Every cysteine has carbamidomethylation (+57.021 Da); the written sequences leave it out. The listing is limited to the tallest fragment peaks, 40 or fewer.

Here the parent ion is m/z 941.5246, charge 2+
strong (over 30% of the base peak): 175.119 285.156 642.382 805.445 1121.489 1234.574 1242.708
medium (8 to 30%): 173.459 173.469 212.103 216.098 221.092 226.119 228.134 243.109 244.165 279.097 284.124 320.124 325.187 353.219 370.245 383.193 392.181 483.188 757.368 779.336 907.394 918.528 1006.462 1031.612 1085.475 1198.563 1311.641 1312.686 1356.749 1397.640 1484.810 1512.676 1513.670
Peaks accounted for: 642.382 [y6]; 805.445 [y7 +Y]; 918.528 [y8 +I]; 1031.612 [y9 +L]; 1242.708 [y11 +PN]; 1356.749 [y12 +N]; 1484.810 [y13 +Q]; 228.134 [b2 +LN]; 285.156 [b3 +G]; 212.103 [int NP]; 243.109 [int QN]; 284.124 [int PGE]; 325.187 [int PNL]; 383.193 [int PGEV]
Leading candidate: LNGIQNPNLIYPGEVLK 0.99
PTMs: none | Chemical formula: C86H140N22O25 | Calculated monoisotopic mass: 1881.0360 Da | Backbone bonds with an ion: 9 of 16

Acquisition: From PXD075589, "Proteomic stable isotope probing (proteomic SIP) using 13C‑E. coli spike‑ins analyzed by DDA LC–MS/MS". Conditions of this sample: organism: mouse gut microbiome with Escherichia coli spike-in; material: feces peptides spiked with E. coli peptides; treatment: 13C-labeled E. coli peptide spike-in; dose: 2 atom% 13C. Enzymatic digestion was performed using trypsin. Mass spectrometer Orbitrap Fusion, fragmentation HCD.